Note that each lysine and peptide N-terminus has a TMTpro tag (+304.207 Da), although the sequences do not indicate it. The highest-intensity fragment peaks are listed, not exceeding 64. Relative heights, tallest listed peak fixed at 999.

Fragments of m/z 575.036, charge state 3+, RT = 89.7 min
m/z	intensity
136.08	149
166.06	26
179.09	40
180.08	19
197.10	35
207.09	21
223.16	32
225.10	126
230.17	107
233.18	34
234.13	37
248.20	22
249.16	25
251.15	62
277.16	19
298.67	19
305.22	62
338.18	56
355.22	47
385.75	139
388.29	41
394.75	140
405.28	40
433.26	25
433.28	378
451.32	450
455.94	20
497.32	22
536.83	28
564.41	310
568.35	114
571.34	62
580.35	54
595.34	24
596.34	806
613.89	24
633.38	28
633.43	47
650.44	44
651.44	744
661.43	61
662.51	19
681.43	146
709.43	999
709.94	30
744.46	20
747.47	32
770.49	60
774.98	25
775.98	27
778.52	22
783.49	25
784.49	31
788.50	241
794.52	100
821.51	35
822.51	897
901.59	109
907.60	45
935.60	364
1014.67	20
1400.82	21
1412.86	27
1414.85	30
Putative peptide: QYLLLHSLK (99%)
Elemental formula: C69[13C]14H137N15[15N]4O19
Calculated monoisotopic mass: 1722.0689 Da
Explained intensity: 87%
Backbone bonds with an ion: 8 of 8
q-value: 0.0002
Protein: Cullin-associated NEDD8-dissociated protein 1 (Cand1, Q6ZQ38)
Taxon: Mus musculus
Precursor neutral mass: 1722.086 Da
Order not shown by the fragments: none
Marked peaks: 451.32 y1, 564.41 y2, 651.44 y3, 788.50 y4, 394.75 y4^2, 901.59 y5, 1014.67 y6, 433.28 b1, 596.34 b2, 709.43 b3, 822.51 b4, 935.60 b5, 536.83 b6^2, 580.35 b7^2, 633.43 y3-H2O, 770.49 y4-H2O, 385.75 y4-H2O^2, 571.34 b7-H2O^2, 405.28 a1, 568.35 a2, 681.43 a3, 794.52 a4, 907.60 a5, 197.10 HS-CO internal, 207.09 HS-H2O internal, 223.16 LH-CO internal, 225.10 HS internal, 249.16 YL-CO internal, 251.15 LH internal, 277.16 YL internal, 338.18 LHS internal, 136.08 immonium Y, 305.22 cleaved tag

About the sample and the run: Derived from Mus musculus. Sample details: run type: fraction series; material: neocortex; fraction: basic pH fraction 42. Digest: trypsin. The measurements used Orbitrap Exploris 480 as the mass spectrometer and HCD for fragmentation.